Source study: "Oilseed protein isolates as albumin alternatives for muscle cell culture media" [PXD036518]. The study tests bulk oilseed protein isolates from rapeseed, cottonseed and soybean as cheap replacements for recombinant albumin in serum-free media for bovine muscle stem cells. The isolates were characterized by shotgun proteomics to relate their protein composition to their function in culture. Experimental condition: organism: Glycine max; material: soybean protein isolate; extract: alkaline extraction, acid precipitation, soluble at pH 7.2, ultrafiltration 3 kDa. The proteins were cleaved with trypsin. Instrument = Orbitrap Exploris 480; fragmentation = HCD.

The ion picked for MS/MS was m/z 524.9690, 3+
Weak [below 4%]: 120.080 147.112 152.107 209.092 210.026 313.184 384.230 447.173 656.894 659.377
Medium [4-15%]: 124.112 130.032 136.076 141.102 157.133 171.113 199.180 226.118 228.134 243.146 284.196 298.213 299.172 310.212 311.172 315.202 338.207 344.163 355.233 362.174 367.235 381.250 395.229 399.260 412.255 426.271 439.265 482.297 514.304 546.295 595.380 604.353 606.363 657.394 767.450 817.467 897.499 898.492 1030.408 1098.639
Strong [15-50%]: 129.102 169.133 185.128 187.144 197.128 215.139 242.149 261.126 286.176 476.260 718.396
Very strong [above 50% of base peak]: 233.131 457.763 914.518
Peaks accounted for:
914.52,y8
233.13,a2
457.76,y8 2+
476.26,y4
286.18,internal TLA
718.40,y6
215.14,internal IT
187.14,internal IT-CO
261.13,b2
197.13,b2-CH4SO
185.13,internal LA
604.35,y5
482.30,b5-CH4SO
595.38,b6-CH4SO
157.13,internal LA-CO
817.47,y7
514.30,y9 2+
1098.64,y10
298.21,internal LAI
362.17,b3
439.27,internal PVNK
546.30,b5
311.17,internal PVN
243.15,internal NK
344.16,b3-H2O
399.26,internal ITLA
310.21,internal IPV
897.50,y8-NH3
606.36,y11 2+
657.39,y12 2+ iso1
381.25,internal AIPV
120.08,immonium F
656.89,y12 2+
659.38,b6
Leading candidate: M(+15.99)ITLAIPVNKPGRF
ID confidence: high
Modifications: oxidation on M1
Cleavages seen: 9 of 13
Neutral mass: 1571.885 Da
Termini: one end was not made by the enzyme
Residues the ladder does not order: M1-I2, P11-F14